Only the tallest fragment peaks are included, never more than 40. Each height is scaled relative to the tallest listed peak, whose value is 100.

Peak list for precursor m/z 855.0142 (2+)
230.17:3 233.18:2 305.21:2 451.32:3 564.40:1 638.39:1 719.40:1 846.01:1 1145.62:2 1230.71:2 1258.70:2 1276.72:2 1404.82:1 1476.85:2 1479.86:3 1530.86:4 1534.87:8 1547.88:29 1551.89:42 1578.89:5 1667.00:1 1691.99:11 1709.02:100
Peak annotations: y1+ at 451.32, y2+ at 564.40, y8++ at 638.39, b3+ at 719.40, b7+ at 1145.62, b8+ at 1258.70, a8+ at 1230.71, precursor-H2O++ at 846.01, precursor+ at 1709.02, intact tag at 305.21
Proposed peptide: [+304.2071]-EREQLANLK[+304.2071], 90%
Modifications: a TMTpro tag on the N-terminus and a TMTpro tag on K9
Formula: C62[13C]14H131N17[15N]4O22
Calculated monoisotopic mass: 1708.0129 Da
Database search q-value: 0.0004
Protein match: ATPase inhibitor, mitochondrial (ATP5IF1, A0A9F2WHK7)
Residues the ladder does not order: R2-E3, Q4-N7

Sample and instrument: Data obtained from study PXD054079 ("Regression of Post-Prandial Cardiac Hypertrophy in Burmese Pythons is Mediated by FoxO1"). The sample under study is from Python bivittatus. Sample conditions: material: heart ventricle tissue; mixed: pooled feeding timepoints (TMT multiplex). Enzymatic digestion was performed using trypsin. MS instrument: Q Exactive HF-X. The peak lists were processed by MaxQuant, which moves fragments of known charge to their 1+ m/z.